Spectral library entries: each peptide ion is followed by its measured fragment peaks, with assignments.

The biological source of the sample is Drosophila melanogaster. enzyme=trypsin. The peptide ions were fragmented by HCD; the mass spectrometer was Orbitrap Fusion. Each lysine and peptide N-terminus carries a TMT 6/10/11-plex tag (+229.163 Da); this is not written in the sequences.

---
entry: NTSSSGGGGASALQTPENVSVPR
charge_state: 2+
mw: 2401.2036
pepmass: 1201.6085
mz_array: [175.119,230.170,255.145,272.171,316.218,341.145,344.212,417.265,440.214,445.260,458.271,509.234,532.292,557.340,591.329,619.324,671.382,678.361,706.355,763.376,820.398,877.419,897.477,934.441,998.526,1005.478,1092.509,1126.582,1127.587,1163.546,1180.096,1193.101,1239.667,1240.670,1276.630,1398.740,1404.690,1405.691,1506.740,1697.859]
intensity_array: [21,92,48,74,26,36,70,33,22,56,35,19,48,19,17,45,53,20,38,21,27,20,100,27,35,32,41,23,24,41,19,28,19,21,32,17,21,29,19,22]
annotation: ["y(1)","intact tag","y(2)-NH3","y(2)","a(1)","int PEN","b(1)","a(2)","int PENV","b(2)","y(4)",null,"b(3)","y(5)","a(4)","b(4)","y(6)","a(5)","b(5)","b(6)","b(7)","b(8)","y(8)","b(9)","y(9)","b(10)","b(11)","y(10)","y(10) isotope","b(12)",null,"precursor-NH3++","y(11)","y(11) isotope","b(13)",null,"b(14)","b(14) isotope",null,null]
Confidence: 99%